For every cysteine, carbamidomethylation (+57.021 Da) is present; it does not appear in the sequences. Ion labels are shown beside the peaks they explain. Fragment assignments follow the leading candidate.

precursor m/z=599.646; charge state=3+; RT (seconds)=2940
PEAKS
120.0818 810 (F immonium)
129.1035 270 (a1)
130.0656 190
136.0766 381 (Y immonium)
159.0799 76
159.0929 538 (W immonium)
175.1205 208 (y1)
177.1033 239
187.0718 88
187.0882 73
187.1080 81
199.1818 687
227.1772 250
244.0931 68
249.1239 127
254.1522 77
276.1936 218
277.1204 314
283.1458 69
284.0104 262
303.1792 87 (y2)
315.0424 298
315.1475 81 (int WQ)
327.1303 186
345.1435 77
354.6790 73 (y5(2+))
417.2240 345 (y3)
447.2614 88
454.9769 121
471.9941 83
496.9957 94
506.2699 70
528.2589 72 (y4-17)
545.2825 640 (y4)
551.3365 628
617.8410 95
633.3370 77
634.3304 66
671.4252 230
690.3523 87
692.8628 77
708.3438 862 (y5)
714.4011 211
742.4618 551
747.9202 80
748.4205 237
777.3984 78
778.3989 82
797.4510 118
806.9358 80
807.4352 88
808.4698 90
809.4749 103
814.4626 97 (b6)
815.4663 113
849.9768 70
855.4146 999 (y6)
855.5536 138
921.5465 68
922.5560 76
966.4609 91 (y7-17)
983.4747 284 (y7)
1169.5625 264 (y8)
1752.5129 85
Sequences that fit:
1. (carb)-LLETKWQFYQNQR (very likely)
Modifications: carbamylation on the N-terminus; Monoisotopic mass: 1795.9006 Da; Explained intensity: 45%; Protein: Keratin, type II cuticular Hb5 (KRT85, P78386); Location: 150-162; Organism: Homo sapiens; Observed mass: 1795.916 Da

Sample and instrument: The sample derives from Homo sapiens. The enzyme used for digestion was trypsin. Note that fragmentation was by HCD.